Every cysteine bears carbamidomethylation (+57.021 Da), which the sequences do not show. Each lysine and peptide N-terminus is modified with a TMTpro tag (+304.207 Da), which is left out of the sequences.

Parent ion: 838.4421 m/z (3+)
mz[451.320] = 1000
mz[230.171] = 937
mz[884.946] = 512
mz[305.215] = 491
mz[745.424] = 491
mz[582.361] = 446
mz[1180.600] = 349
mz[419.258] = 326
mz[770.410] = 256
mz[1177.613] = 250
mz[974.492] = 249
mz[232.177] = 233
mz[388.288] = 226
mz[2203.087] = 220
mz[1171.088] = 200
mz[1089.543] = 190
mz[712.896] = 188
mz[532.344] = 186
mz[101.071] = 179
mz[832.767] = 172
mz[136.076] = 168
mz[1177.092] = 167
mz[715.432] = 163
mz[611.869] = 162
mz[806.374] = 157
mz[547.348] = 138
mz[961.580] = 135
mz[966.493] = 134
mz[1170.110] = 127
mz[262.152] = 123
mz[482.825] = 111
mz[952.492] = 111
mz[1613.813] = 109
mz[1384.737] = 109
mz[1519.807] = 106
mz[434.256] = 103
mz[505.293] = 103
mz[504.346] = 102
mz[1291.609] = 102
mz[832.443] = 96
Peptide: NLKEESDDNDYMK
Est. probability: 0.99
Modified residues: only the fixed ones; Elemental formula: C89[13C]21H176N20[15N]6O37S; Precursor mass error: +4.3 ppm; Matched intensity: 53%; Cleavages seen: 10 of 12; Observed mass: 2512.304 Da; Order not shown by the fragments: S6-D7, N9-D10
Explained peaks:
451.320  y1
884.946  b10^2+
305.215  cleaved tag
745.424  y3
582.361  y2
419.258  b1
770.410  b8^2+
974.492  y5
712.896  b7^2+
532.344  b2
832.767  prec-NH3^3+
136.076  Y immonium
611.869  b5^2+
547.348  b4^2+
482.825  b3^2+
504.346  a2
832.443  prec-H2O^3+

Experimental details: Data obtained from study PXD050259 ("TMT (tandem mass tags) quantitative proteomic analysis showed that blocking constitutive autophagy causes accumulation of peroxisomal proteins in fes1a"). Source species: Arabidopsis thaliana. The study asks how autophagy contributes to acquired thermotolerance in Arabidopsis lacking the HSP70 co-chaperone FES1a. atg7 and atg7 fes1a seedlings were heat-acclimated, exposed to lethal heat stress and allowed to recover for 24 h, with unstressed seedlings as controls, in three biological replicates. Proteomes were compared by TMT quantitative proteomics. Experimental condition: material: seedlings; medium: MS solid medium. Protease for the digest: trypsin. These are HCD spectra acquired on Q Exactive HF.